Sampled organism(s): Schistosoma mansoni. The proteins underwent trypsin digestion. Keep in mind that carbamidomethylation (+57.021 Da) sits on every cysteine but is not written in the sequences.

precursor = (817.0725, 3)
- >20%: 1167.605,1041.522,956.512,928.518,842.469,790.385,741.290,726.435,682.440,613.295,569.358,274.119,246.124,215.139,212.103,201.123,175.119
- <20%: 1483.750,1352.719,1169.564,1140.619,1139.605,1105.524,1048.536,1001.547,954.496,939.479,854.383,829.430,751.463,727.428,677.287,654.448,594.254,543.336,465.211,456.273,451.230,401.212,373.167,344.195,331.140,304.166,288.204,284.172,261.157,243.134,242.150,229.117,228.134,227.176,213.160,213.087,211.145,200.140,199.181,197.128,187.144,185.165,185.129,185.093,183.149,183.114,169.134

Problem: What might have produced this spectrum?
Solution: RWLLLCNPNLSDLIM[Oxidation]EGM[Oxidation]GGK (confident, 99%)

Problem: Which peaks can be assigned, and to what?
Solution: y3 = 261.157, y5 = 465.211, y6 = 594.254, y7 = 741.290, y8 = 854.383, b3 = 456.273, b4 = 569.358, b5 = 682.440, b6 = 842.469, b7 = 956.512, b9 = 1167.605, y4-CH4SO = 344.195, y5-CH4SO = 401.212, y7-CH4SO = 677.287, y11-CH4SO = 1105.524, b7-NH3 = 939.479, a5 = 654.448, a7 = 928.518, a9 = 1139.605, a9 isotope = 1140.619

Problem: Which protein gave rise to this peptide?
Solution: Alpha-1,4 glucan phosphorylase (A0A3Q0KNL7), residues 484 to 504.

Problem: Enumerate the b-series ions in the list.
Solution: b3, b4, b5, b6, b7 and b9.

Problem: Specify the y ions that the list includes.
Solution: y3, y5, y6, y7 and y8.

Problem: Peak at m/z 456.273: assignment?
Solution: At m/z 456.273 the ion is b3, which denotes the first 3 residues (RWL), charge 1+.